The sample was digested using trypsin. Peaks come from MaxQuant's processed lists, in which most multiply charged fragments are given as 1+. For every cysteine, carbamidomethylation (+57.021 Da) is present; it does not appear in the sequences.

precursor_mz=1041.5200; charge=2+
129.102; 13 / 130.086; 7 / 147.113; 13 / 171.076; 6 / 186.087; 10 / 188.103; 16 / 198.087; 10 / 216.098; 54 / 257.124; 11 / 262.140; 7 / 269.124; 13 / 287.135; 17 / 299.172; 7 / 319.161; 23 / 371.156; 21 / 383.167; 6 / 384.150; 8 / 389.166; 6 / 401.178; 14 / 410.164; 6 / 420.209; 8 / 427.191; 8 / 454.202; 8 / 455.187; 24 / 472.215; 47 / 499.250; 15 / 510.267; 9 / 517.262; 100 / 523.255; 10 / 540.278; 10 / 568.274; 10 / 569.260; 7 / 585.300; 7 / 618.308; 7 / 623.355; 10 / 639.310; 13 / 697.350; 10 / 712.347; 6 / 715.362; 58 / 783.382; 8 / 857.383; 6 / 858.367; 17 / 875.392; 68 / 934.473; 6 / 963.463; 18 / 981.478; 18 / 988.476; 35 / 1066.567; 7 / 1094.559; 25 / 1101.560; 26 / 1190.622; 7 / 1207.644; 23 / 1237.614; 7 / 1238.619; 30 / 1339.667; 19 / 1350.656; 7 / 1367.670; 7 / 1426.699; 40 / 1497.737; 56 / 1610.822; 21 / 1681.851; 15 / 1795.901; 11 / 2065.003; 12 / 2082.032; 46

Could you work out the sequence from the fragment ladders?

A precursor at m/z 1041.5200 with charge 2+ means a neutral mass of 2081.025 Da.

y ladder as read from the C-terminus, with water plus a proton (19.018) as the base:
y1 147.113: +128.095 = K
y2 262.140: +115.027 = D
y3 319.161: +57.021 = G
y4 420.209: +101.048 = T
y5 517.262: +97.053 = P
y6 618.308: +101.046 = T
y7 715.362: +97.054 = P
y8 875.392: +160.030 = C(+57.02)
y9 988.476: +113.084 = L/I
y10 1101.560: +113.084 = L/I
y11 1238.619: +137.059 = H
y12 1339.667: +101.048 = T
y13 1426.699: +87.032 = S
y14 1497.737: +71.038 = A
y15 1610.822: +113.085 = L/I
y16 1681.851: +71.029 = A
y17 1795.901: +114.050 = N
MH+ - last y ion: 286.13 = a gap, not read here

b series, N-terminal end first, starting from the mass of a proton (1.007):
b2 216.098: +215.091 = possibly N + T, or Q + S
b3 287.135: +71.037 = A
b4 401.178: +114.043 = N
b5 472.215: +71.037 = A
b6 585.300: +113.085 = L/I
b(n) 981.478: +396.178 = a gap, not read here
b(n) 1094.559: +113.081 = L/I
b(n) 1207.644: +113.085 = L/I
b(n) 1367.670: +160.026 = C(+57.02)

From these steps alone: [215.091]ANALASTHLLCPTPTGDK. L = Leu or Ile.

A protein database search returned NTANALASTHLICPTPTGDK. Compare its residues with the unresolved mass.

215.091: NT, 215.091 by calculation
Whole peptide: calculated 2081.021 Da, measured 2081.025.

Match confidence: confident, 99%
Fragment annotation: 147.113 [y1 +K]; 262.140 [y2 +D]; 319.161 [y3 +G]; 420.209 [y4 +T]; 517.262 [y5 +P]; 618.308 [y6 +T]; 715.362 [y7 +P]; 875.392 [y8 +C]; 988.476 [y9 +I]; 1101.560 [y10 +L]; 1238.619 [y11 +H]; 1339.667 [y12 +T]; 1426.699 [y13 +S]; 1497.737 [y14 +A]; 1610.822 [y15 +L]; 1681.851 [y16 +A]; 1795.901 [y17 +N]; 216.098 [b2 +NT]; 287.135 [b3 +A]; 401.178 [b4 +N]; 472.215 [b5 +A]; 585.300 [b6 +L]; 981.478 [b10]; 1094.559 [b11 +L]; 1207.644 [b12 +I]; 1367.670 [b13 +C]; 129.102 [y1-H2O]; 130.086 [y1-NH3]; 499.250 [y5-H2O]; 697.350 [y7-H2O]; 857.383 [y8-H2O]; 858.367 [y8-NH3]; 198.087 [b2-H2O]; 269.124 [b3-H2O]; 383.167 [b4-H2O]; 384.150 [b4-NH3]; 454.202 [b5-H2O]; 455.187 [b5-NH3]; 568.274 [b6-NH3]; 639.310 [b7-NH3]; 963.463 [b10-H2O]; 1190.622 [b12-NH3]; 1350.656 [b13-NH3]; 188.103 [a2]; 1066.567 [a11]; 2082.032 [precursor]; 186.087 [internal AN]; 257.124 [internal ANA]; 299.172 [internal NAL]; 371.156 [internal PTGD]; 569.260 [internal PTPTGD]